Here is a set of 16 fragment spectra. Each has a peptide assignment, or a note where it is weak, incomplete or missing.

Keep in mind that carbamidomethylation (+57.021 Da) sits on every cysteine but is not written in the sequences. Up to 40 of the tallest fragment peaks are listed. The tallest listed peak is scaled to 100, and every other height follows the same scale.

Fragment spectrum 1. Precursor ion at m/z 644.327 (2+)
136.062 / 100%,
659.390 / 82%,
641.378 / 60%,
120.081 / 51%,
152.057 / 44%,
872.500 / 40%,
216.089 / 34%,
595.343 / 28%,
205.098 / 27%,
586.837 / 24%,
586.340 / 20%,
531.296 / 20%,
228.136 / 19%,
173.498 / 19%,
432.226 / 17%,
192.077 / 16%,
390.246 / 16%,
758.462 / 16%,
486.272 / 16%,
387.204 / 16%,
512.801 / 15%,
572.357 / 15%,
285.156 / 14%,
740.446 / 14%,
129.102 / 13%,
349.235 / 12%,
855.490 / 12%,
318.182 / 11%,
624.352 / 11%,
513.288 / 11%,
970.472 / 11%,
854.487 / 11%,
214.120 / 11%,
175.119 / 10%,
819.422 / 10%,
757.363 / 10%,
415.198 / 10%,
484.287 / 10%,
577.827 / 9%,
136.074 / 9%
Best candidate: FGLNVSS[Phospho]ISRK
P(correct): 0.80
Next best: FGLNVSSIS[Phospho]RK 0.15
The site of the modification is ambiguous.
From protein: SAP domain-containing ribonucleoprotein (SARNP, P82979)
Fragment annotation, assuming the first: 120.081 (F immonium), 129.102 (y1-18), 205.098 (b2), 214.120 (internal NV), 228.136 (internal LN), 285.156 (internal GLN), 318.182 (b3), 390.246 (y3), 415.198 (b4-17), 432.226 (b4), 513.288 (b5-18), 531.296 (b5), 572.357 (y5-98), 595.343 (parent-98^2), 659.390 (y6-98), 757.363 (y6), 758.462 (y7-98), 872.500 (y8-98), 970.472 (y8)

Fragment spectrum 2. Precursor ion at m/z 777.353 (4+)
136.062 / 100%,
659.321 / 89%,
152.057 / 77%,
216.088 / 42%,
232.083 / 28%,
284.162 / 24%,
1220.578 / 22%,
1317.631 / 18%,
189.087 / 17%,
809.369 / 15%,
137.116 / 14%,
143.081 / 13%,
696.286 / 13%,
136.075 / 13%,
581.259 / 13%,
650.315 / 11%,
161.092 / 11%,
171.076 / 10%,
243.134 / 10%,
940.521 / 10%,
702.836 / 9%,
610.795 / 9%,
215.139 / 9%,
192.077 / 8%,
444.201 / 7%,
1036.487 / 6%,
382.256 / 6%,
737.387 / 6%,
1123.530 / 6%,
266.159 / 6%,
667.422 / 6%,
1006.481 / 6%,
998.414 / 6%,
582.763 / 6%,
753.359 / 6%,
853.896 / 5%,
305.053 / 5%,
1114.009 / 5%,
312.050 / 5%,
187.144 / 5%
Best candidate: STLESEK[Label:13C(6)15N(2)]PGS[Phospho]PEAAETSPPSNIIDHCEK[Label:13C(6)15N(2)]
P(correct): 0.75
Next best: STLES[Phospho]EK[Label:13C(6)15N(2)]PGSPEAAETSPPSNIIDHCEK[Label:13C(6)15N(2)] 0.20
The site of the modification is ambiguous.
From protein: Remodeling and spacing factor 1 (RSF1, Q96T23)
Fragment annotation, assuming the first: 137.116 (y1-18), 143.081 (internal AA), 161.092 (a2), 171.076 (b2-18), 187.144 (internal TL-28), 189.087 (b2), 215.139 (internal TL), 243.134 (internal LE), 266.159 (y2-18), 444.201 (y3), 581.259 (y4), 610.795 (y10^2), 650.315 (y11-18^2), 659.321 (y11^2), 696.286 (y5), 702.836 (y12^2), 753.359 (y13^2), 809.369 (y6), 1036.487 (y8), 1123.530 (y9), 1220.578 (y10), 1317.631 (y11)

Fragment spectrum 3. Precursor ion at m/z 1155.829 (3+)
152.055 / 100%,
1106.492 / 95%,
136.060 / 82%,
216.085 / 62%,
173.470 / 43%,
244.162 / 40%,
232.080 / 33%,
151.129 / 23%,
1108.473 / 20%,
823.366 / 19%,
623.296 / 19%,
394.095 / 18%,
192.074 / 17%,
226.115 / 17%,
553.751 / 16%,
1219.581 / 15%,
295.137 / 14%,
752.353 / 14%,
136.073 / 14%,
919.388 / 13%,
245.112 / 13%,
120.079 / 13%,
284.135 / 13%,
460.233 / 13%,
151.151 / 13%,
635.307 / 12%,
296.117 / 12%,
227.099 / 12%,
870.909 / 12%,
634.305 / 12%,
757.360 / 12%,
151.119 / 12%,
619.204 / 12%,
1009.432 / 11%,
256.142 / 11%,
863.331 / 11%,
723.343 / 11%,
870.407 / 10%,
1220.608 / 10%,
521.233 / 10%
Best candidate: no reliable match

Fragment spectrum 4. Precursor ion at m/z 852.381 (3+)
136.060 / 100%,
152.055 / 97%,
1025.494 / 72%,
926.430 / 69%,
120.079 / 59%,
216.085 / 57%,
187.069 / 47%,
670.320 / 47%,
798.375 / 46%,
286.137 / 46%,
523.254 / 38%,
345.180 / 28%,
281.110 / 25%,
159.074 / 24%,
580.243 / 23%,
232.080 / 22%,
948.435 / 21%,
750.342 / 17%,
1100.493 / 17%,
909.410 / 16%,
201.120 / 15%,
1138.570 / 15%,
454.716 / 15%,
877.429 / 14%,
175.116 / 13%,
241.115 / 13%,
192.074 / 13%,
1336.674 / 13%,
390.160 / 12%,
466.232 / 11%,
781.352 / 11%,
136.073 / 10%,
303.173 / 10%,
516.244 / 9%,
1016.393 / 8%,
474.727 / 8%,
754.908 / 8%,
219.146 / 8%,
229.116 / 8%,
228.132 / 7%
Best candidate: DAVFDGSSCIS[Phospho]PTIVQQFGYQR
P(correct): 0.75
Next best: DAVFDGSS[Phospho]CISPTIVQQFGYQR 0.10; DAVFDGS[Phospho]SCISPTIVQQFGYQR 0.10
The site of the modification is ambiguous.
From protein: RAF proto-oncogene serine/threonine-protein kinase (RAF1, P04049)
Fragment annotation, assuming the first: 120.079 (F immonium), 136.073 (Y immonium), 159.074 (a2), 175.116 (y1), 187.069 (b2), 228.132 (internal VQ), 286.137 (b3), 303.173 (y2), 466.232 (y3), 523.254 (y4), 670.320 (y5), 781.352 (y6-17), 798.375 (y6), 909.410 (y7-17), 926.430 (y7), 1025.494 (y8), 1138.570 (y9), 1336.674 (y11)

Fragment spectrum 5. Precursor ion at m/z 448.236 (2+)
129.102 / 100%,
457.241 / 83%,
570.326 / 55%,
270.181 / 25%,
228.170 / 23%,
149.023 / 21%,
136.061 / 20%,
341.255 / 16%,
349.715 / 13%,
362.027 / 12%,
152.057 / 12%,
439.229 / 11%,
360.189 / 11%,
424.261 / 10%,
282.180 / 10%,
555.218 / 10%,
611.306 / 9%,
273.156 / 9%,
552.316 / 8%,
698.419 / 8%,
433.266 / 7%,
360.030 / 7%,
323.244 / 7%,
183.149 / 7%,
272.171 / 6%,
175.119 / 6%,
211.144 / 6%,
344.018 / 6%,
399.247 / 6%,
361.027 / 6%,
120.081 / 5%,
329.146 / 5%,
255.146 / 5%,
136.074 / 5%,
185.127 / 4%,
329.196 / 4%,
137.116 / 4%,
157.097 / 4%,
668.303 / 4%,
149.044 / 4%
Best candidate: VKLPSGS[Phospho]K
P(correct): 0.85
Next best: VKLPS[Phospho]GSK 0.15
The site of the modification is ambiguous.
Modified residues: phosphorylation on S7
From protein: Large ribosomal subunit protein uL2 (RPL8, P62917)
Fragment annotation, assuming the first: 129.102 (y1-18), 211.144 (b2-17), 228.170 (b2), 273.156 (y3-98), 323.244 (b3-18), 341.255 (b3), 349.715 (y7-98^2), 360.189 (y4-98), 399.247 (parent-98^2), 439.229 (parent-18^2), 457.241 (y5-98), 555.218 (y5), 570.326 (y6-98), 668.303 (y6), 698.419 (y7-98)

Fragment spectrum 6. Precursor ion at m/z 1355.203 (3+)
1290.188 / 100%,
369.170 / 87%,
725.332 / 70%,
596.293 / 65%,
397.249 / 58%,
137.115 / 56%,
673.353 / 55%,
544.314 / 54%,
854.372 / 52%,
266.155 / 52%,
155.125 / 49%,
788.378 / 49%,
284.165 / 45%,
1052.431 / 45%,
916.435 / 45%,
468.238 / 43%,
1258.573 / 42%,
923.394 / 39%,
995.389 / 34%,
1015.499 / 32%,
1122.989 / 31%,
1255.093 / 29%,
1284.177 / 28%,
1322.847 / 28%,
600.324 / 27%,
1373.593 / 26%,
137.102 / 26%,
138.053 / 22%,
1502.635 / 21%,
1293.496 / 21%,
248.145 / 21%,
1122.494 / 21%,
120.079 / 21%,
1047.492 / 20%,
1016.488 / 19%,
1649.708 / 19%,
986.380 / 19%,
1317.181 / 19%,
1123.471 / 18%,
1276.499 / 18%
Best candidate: R[Label:13C(6)15N(4)]SDVQEES[Phospho]EGS[Phospho]DTDDNK[Label:13C(6)15N(2)]DSAAFEDNEVQDEFLEK[Label:13C(6)15N(2)]
P(correct): 0.65
Next best: R[Label:13C(6)15N(4)]SDVQEES[Phospho]EGSDT[Phospho]DDNK[Label:13C(6)15N(2)]DSAAFEDNEVQDEFLEK[Label:13C(6)15N(2)] 0.20; R[Label:13C(6)15N(4)]SDVQEES[Phospho]EGSDTDDNK[Label:13C(6)15N(2)]DS[Phospho]AAFEDNEVQDEFLEK[Label:13C(6)15N(2)] 0.10
The site of the modification is ambiguous.
From protein: Tyrosine-protein kinase BAZ1B (BAZ1B, Q9UIG0)
Fragment annotation, assuming the first: 120.079 (F immonium), 137.115 (y1-18), 155.125 (y1), 266.155 (y2-18), 284.165 (y2), 369.170 (b3), 397.249 (y3), 468.238 (b4), 544.314 (y4), 596.293 (b5), 673.353 (y5), 725.332 (b6), 788.378 (y6), 854.372 (b7), 916.435 (y7), 923.394 (b8-98), 1015.499 (y8), 1016.488 (y8 13C), 1052.431 (b9-98), 1122.494 (y19^2), 1122.989 (y19^2 13C), 1258.573 (y10), 1373.593 (y11), 1502.635 (y12), 1649.708 (y13)

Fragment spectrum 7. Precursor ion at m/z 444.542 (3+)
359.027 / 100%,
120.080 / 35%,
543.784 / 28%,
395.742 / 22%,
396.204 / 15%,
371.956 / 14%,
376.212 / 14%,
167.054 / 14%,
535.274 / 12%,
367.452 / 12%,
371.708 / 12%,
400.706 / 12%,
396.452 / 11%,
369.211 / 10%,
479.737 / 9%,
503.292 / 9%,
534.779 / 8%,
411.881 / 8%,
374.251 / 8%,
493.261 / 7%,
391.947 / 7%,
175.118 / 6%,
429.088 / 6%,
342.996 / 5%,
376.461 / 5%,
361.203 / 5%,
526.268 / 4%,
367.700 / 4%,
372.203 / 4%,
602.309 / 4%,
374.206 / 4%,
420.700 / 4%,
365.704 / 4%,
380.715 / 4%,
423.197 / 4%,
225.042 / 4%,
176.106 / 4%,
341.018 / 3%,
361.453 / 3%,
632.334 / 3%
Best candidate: FTRS[Phospho]QEEARK
P(correct): 0.95
Next best: none in contention
Modified residues: phosphorylation on S4
From protein: Apoptotic chromatin condensation inducer in the nucleus (ACIN1, Q9UKV3)
Fragment annotation: 120.080 (F immonium), 371.708 (y6-18^2), 372.203 (y6-18^2 13C), 374.251 (y3), 380.715 (y6^2), 411.881 (parent-98^3), 493.261 (y8-98^2), 503.292 (y4), 543.784 (y9-98^2), 602.309 (b5-98), 632.334 (y5)

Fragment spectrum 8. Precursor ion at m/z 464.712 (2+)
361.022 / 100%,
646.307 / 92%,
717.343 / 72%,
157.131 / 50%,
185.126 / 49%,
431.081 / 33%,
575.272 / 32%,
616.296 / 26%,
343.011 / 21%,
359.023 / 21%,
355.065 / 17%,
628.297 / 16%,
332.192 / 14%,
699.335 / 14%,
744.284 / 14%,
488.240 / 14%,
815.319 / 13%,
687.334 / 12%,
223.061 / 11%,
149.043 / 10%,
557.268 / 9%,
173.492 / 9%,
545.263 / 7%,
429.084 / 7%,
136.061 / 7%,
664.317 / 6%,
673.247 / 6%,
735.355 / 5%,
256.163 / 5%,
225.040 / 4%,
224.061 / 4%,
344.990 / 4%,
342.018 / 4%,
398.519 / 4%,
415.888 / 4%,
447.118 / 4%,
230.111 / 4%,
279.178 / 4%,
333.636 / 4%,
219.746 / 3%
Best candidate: IAASS[Phospho]SFR[Label:13C(6)15N(4)]
P(correct): 0.60
Next best: IAASSS[Phospho]FR[Label:13C(6)15N(4)] 0.25; IAAS[Phospho]SSFR[Label:13C(6)15N(4)] 0.10
The site of the modification is ambiguous.
From protein: Endophilin-A2 (SH3GL1, Q99961)
Fragment annotation, assuming the first: 157.131 (a2), 185.126 (b2), 230.111 (internal AAS), 256.163 (b3), 332.192 (y2), 488.240 (y4-98), 575.272 (y5-98), 646.307 (b7-98), 673.247 (y5), 717.343 (y7-98), 744.284 (b7), 815.319 (y7)

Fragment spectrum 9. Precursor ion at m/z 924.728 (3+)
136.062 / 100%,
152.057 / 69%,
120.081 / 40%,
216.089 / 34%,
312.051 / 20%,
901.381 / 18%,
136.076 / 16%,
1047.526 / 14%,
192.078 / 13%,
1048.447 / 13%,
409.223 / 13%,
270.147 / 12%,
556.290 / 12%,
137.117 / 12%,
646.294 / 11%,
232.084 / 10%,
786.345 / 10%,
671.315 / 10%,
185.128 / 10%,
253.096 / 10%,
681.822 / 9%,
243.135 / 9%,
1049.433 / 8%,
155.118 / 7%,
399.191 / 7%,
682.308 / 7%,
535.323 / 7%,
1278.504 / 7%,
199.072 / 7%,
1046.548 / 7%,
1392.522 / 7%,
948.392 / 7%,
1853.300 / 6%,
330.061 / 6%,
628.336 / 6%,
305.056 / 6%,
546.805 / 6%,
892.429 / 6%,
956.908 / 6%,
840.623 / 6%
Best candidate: unknown

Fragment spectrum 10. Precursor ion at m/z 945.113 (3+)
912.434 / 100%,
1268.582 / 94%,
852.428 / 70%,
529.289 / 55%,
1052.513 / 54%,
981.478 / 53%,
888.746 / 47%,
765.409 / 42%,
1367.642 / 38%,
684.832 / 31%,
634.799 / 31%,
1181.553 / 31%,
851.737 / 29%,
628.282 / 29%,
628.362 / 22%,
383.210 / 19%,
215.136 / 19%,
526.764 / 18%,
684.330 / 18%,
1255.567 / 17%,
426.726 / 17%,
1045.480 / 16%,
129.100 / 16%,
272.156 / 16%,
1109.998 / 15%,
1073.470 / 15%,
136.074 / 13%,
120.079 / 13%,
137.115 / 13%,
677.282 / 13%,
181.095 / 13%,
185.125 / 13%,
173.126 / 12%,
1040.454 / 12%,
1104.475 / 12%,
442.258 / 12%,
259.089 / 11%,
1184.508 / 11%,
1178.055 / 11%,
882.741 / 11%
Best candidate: VT[Phospho]PTK[Label:13C(6)15N(2)]ESYTEEIVSEAESHVSGISR[Label:13C(6)15N(4)]
P(correct): 0.90
Next best: VTPT[Phospho]K[Label:13C(6)15N(2)]ESYTEEIVSEAESHVSGISR[Label:13C(6)15N(4)] 0.10
The site of the modification is ambiguous.
Modified residues: phosphorylation on T2, a heavy SILAC label on K5 and a heavy SILAC label on R25
From protein: Deoxynucleotidyltransferase terminal-interacting protein 2 (DNTTIP2, Q5QJE6)
Fragment annotation, assuming the first: 136.074 (Y immonium), 185.125 (y1), 259.089 (internal EE), 272.156 (y2), 383.210 (y7^2), 426.726 (y8^2), 442.258 (y4), 526.764 (y10^2), 529.289 (y5), 628.282 (b11-98^2), 628.362 (y6), 634.799 (y12^2), 677.282 (b11^2), 684.330 (y13^2), 684.832 (b12-98^2), 765.409 (y7), 851.737 (y23^3), 852.428 (y8), 912.434 (parent-98^3), 981.478 (y9), 1045.480 (y19^2), 1052.513 (y10), 1109.998 (y20^2), 1178.055 (y21^2), 1181.553 (y11), 1255.567 (b11-98), 1268.582 (y12), 1367.642 (y13)

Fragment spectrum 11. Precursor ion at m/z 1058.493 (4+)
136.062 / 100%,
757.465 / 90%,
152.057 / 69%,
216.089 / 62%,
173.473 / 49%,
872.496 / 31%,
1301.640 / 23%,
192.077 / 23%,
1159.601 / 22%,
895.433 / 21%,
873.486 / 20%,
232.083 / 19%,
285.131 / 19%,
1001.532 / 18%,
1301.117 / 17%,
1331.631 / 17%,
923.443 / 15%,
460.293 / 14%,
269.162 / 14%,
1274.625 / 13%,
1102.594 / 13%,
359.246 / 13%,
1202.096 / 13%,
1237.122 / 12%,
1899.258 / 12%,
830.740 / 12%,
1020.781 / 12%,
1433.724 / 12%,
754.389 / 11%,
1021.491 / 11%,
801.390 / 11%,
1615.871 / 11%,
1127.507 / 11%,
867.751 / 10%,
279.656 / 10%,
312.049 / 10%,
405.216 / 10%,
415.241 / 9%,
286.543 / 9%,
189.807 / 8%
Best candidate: unassigned

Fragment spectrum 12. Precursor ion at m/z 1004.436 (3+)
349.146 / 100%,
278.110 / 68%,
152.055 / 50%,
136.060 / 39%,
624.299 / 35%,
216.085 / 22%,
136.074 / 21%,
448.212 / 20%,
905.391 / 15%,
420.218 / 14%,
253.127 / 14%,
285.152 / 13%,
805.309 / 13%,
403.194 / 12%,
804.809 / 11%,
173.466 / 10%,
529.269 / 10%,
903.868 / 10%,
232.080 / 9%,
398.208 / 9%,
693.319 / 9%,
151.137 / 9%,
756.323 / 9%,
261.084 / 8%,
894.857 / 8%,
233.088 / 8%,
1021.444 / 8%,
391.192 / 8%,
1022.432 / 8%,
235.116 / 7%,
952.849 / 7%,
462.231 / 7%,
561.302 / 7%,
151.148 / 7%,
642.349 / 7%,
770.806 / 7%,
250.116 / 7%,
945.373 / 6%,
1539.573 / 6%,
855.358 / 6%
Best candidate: unknown

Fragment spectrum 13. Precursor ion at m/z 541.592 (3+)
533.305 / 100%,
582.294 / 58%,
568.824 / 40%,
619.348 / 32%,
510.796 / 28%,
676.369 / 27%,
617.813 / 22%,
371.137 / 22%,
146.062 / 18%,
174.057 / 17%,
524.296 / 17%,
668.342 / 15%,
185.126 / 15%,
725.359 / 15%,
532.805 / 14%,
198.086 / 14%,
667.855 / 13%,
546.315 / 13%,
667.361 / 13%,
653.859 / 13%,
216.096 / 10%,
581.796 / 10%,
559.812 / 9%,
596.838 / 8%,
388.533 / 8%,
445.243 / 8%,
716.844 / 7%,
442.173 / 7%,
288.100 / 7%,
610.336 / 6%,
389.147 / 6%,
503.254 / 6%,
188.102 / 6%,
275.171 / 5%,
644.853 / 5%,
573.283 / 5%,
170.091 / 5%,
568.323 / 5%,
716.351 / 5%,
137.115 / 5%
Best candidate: [Acetyl]-MNTAPSR[Label:13C(6)15N(4)]PS[Phospho]PTR[Label:13C(6)15N(4)]R[Label:13C(6)15N(4)]
P(correct): 0.90
Next best: [Acetyl]-MNTAPS[Phospho]R[Label:13C(6)15N(4)]PSPTR[Label:13C(6)15N(4)]R[Label:13C(6)15N(4)] 0.05
The site of the modification is ambiguous.
Modified residues: acetylation on the N-terminus, a heavy SILAC label on R7, phosphorylation on S9, a heavy SILAC label on R12 and a heavy SILAC label on R13
From protein: Nuclear receptor coactivator 5 (NCOA5, Q9HCD5)
Fragment annotation, assuming the first: 146.062 (a1), 174.057 (b1), 185.126 (y1), 188.102 (internal NT-28), 198.086 (internal NT-18), 216.096 (internal NT), 275.171 (y4^2), 288.100 (b2), 371.137 (b3-18), 389.147 (b3), 442.173 (b4-18), 533.305 (y9-98^2), 568.824 (y10-98^2), 573.283 (y9-18^2), 582.294 (y9^2), 617.813 (y10^2), 619.348 (y11-98^2), 668.342 (y11^2), 676.369 (y12-98^2), 716.844 (y12-17^2), 725.359 (y12^2)

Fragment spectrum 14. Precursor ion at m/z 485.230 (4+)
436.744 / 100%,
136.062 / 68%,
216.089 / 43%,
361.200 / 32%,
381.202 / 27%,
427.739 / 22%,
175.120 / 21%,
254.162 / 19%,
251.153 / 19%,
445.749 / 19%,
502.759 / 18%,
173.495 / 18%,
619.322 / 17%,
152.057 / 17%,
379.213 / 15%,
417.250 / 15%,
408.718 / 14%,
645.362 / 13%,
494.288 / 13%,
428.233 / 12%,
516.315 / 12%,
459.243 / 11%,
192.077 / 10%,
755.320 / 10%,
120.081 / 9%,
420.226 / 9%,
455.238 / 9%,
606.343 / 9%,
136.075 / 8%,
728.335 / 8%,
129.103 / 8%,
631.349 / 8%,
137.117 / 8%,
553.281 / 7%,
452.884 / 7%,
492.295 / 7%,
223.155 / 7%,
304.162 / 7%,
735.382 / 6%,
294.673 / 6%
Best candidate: HLQLNETSTANHIHS[Phospho]R
P(correct): 0.99
Next best: none in contention
Modified residues: phosphorylation on S15
From protein: Transmembrane protein 41A (TMEM41A, Q96HV5)
Fragment annotation: 175.120 (y1), 223.155 (a2), 251.153 (b2), 294.673 (b5-18^2), 361.200 (b3-18), 379.213 (b3), 381.202 (y3-98), 408.718 (y7-98^2), 459.243 (y8-98^2), 492.295 (b4), 494.288 (y4-98), 502.759 (y9-98^2), 553.281 (y10-98^2), 606.343 (b5), 631.349 (y5-98), 735.382 (b6)

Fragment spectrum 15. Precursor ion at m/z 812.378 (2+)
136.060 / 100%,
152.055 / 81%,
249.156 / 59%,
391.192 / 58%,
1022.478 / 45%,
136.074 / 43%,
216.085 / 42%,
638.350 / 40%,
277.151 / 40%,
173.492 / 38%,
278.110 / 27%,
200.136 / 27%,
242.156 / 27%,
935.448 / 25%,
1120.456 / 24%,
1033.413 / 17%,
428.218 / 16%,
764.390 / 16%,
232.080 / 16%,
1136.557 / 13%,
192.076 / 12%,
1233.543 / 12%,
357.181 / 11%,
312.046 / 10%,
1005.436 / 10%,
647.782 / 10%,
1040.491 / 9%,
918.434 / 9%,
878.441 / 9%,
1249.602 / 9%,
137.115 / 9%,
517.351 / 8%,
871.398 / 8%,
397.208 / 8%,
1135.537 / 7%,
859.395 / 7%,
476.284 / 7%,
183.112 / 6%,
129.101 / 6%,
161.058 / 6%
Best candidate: IYNISGNGS[Phospho]PLADSK[Label:13C(6)15N(2)]
P(correct): 0.99
Next best: none in contention
Modified residues: phosphorylation on S9 and a heavy SILAC label on K15
From protein: Borealin (CDCA8, Q53HL2)
Fragment annotation: 136.074 (Y immonium), 137.115 (y1-18), 242.156 (y2), 249.156 (a2), 277.151 (b2), 278.110 (internal YN), 357.181 (y3), 391.192 (b3), 397.208 (internal PLAD), 428.218 (y4), 638.350 (y6), 764.390 (y8-98), 878.441 (y9-98), 935.448 (y10-98), 1022.478 (y11-98), 1120.456 (y11), 1233.543 (y12), 1249.602 (y13-98)

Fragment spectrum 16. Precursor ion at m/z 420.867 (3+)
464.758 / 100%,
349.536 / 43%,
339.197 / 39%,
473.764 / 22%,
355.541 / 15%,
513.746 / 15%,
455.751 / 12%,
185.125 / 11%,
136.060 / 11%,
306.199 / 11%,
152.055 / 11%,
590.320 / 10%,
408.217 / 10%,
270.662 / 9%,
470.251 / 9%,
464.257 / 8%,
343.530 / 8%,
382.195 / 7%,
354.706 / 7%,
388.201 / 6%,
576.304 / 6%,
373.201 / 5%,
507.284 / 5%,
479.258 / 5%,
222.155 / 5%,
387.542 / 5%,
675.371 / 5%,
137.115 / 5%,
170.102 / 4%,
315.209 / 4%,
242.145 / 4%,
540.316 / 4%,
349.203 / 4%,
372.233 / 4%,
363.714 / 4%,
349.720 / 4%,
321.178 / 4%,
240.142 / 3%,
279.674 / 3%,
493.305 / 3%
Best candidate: K[Label:13C(6)15N(2)]SR[Label:13C(6)15N(4)]VS[Phospho]VS[Phospho]PGR[Label:13C(6)15N(4)]
P(correct): 0.55
Next best: K[Label:13C(6)15N(2)]S[Phospho]R[Label:13C(6)15N(4)]VSVS[Phospho]PGR[Label:13C(6)15N(4)] 0.45
The site of the modification is ambiguous.
From protein: Serine/arginine repetitive matrix protein 1 (SRRM1, Q8IYB3)
Fragment annotation, assuming the first: 170.102 (y3^2), 185.125 (y1), 242.145 (y2), 279.674 (b5-98^2), 339.197 (y3), 372.233 (b3-18), 388.201 (parent-98^3), 408.217 (y4-98), 470.251 (y8-98^2), 507.284 (y5-98), 513.746 (y9-98^2)

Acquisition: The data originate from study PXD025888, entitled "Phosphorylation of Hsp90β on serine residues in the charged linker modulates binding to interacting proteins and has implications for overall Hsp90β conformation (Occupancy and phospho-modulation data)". The material is from Homo sapiens. Instrument for these spectra: Orbitrap Fusion.